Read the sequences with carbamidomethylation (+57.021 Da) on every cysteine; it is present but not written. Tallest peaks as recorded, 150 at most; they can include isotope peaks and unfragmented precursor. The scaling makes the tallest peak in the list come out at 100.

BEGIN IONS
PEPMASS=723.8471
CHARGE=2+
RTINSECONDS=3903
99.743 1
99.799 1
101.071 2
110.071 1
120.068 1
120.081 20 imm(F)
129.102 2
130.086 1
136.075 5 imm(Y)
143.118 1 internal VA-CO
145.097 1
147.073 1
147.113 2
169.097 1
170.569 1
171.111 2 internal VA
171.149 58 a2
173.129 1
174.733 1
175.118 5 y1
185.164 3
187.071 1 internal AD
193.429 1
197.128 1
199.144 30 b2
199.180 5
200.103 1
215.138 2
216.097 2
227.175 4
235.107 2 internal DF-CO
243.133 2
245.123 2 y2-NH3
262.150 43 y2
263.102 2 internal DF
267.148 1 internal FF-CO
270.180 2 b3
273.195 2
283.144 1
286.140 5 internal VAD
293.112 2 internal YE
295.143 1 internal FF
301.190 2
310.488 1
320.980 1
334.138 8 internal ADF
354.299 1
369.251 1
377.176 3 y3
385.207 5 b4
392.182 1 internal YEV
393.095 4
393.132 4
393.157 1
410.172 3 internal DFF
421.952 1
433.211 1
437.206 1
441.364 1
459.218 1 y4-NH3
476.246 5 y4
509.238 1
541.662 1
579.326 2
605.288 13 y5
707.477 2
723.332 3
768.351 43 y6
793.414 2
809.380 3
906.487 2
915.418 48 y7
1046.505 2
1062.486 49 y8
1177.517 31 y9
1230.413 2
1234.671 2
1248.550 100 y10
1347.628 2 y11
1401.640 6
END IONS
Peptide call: VVADFFYEVDSR
Certainty: high, 99%
Alternatives: none close
Elemental formula: C67H95N15O21
Calculated monoisotopic mass: 1445.6827 Da
Error: -2.1 ppm
Intensity explained: 85%
Bond coverage: 11 of 11
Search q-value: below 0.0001
Measured neutral mass: 1445.680 Da

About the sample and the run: The sample originates from Schistosoma mansoni. Experimental condition: material: esophageal fragment of adult worm; time: adult, 45 days after mouse infection. The peptides result from digestion with trypsin. Mass spectrometer used: Q Exactive HF.